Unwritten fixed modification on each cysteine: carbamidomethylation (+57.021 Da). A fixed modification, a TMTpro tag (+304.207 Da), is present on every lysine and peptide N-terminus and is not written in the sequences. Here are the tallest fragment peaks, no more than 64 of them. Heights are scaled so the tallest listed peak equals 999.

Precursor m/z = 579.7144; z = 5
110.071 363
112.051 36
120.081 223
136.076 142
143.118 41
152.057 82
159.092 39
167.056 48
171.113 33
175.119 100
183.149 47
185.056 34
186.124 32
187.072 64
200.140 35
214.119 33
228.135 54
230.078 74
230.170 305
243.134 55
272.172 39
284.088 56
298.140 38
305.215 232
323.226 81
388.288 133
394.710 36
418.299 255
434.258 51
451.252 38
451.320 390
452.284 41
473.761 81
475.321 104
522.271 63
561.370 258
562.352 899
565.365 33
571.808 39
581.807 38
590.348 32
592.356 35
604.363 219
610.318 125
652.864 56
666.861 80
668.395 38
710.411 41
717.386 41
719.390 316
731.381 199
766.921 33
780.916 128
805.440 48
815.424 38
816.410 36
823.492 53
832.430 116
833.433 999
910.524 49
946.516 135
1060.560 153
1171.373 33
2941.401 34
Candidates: {"ELYLSHN(deam)GIEVIEGLENNNK": 0.95}
Mods: deamidation on N7
Elemental formula: C115[13C]14H206N28[15N]4O42
Precursor error: +1.3 ppm
Intensity explained: 25%
Cleavages seen: 11 of 19
Protein: Protein phosphatase 1 regulatory subunit 7 (PPP1R7, Q15435)
Position in protein: 256-275
Ions assigned: 451.320 [y1 +K], 565.365 [y2 +N], 434.258 [b1 +E], 710.411 [b3 +LY], 823.492 [b4 +L], 910.524 [b5 +S], 581.807 [b7^2 +HN(deam)], 610.318 [b8^2 +G], 666.861 [b9^2 +I], 731.381 [b10^2 +E], 780.916 [b11^2 +V], 110.071 [H immonium], 136.076 [Y immonium], 305.215 [tag ion]

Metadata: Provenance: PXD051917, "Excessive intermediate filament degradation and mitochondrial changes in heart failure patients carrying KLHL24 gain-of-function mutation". In terms of species, the sample is from Homo sapiens. The digesting enzyme was trypsin. Spectra from Orbitrap Exploris 480, fragmentation method HCD.